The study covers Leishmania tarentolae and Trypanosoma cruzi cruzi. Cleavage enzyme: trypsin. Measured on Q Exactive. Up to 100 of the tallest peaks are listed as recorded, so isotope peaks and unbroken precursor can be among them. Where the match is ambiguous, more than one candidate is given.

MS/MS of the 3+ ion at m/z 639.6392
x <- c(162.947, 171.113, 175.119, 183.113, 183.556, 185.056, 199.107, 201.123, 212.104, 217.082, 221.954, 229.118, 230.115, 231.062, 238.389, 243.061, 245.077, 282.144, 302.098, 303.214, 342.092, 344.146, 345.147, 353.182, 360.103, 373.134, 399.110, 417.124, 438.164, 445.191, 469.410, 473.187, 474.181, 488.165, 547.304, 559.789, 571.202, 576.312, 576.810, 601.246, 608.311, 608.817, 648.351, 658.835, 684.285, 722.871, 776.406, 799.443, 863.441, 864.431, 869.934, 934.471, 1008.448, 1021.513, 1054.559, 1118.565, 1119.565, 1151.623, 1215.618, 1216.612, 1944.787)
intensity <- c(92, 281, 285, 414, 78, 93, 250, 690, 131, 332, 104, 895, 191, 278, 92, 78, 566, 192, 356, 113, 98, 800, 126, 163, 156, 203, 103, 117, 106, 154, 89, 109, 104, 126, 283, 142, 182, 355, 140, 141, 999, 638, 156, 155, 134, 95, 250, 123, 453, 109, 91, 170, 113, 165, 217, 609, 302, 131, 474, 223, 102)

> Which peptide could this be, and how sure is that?
LDDEGATPPSASGATPM(ox)KR
Assignment confidence: 99%
Not ruled out: none

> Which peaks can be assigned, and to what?
internal-TP-CO at 171.113, y1+ at 175.119, internal-TP at 199.107, a2+ at 201.123, internal-GAT-H2O at 212.104, internal-DE-CO at 217.082, b2+ at 229.118, internal-GAT at 230.115, internal-DD at 231.062, internal-DE at 245.077, internal-PPS at 282.144, internal-DEG at 302.098, y2+ at 303.214, internal-DDE-H2O at 342.092, b3+ at 344.146, b3+ M+1 at 345.147, internal-PPSA at 353.182, internal-DDE at 360.103, internal-DEGA at 373.134, internal-DDEG at 417.124, a4+ at 445.191, b4+ at 473.187, y4+ at 547.304, y11++ at 559.789, y12-CH4SO++ at 576.312, y12-CH4SO++ M+1 at 576.810, b6+ at 601.246, y12++ at 608.311, y12++ M+1 at 608.817, y5+ at 648.351, y13++ at 658.835, b7-H2O+ at 684.285, y15++ at 722.871, y7+ at 776.406, y8-CH4SO+ at 799.443, y8+ at 863.441, y9+ at 934.471, y10+ at 1021.513, y11-CH4SO+ at 1054.559, y11+ at 1118.565, y11+ M+1 at 1119.565, y12-CH4SO+ at 1151.623, y12+ at 1215.618, y12+ M+1 at 1216.612